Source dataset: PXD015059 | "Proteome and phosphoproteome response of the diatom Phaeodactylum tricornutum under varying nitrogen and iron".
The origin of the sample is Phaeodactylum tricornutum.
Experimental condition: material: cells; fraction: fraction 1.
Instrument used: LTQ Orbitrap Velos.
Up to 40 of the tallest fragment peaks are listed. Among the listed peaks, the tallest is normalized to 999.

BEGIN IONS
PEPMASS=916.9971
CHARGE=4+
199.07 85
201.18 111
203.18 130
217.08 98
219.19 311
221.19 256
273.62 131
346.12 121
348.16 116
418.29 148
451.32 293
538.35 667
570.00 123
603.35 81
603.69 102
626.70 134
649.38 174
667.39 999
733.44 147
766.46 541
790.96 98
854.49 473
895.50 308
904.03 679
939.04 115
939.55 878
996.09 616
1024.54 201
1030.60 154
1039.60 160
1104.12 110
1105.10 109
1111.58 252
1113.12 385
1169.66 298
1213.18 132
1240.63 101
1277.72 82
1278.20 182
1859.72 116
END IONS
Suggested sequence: (+304.21)-ITNISAEK(+304.21)NQVALSM(+15.99)LSESEEVESK(+304.21)
Reliability: 0.99
Error: -1.4 ppm
Explained intensity: 80%
Bond coverage: 17 of 24
Marked peaks: {"199.07": "internal-SE-H2O", "217.08": "internal-SE", "346.12": "internal-ESE", "348.16": "internal-LSM(+15.99)", "418.29": "b1", "451.32": "y1", "538.35": "y2", "649.38": "y3-H2O", "667.39": "y3", "733.44": "b8(2+)", "766.46": "y4", "854.49": "b10(2+)", "895.50": "y5", "904.03": "b11(2+)", "939.55": "b12(2+)", "996.09": "b13(2+)", "1024.54": "y6", "1030.60": "b14-H2O(2+)", "1039.60": "b14(2+)", "1104.12": "b15-H2O(2+)", "1111.58": "y7", "1113.12": "b15(2+)", "1169.66": "b16(2+)", "1213.18": "b17(2+)", "1240.63": "y8"}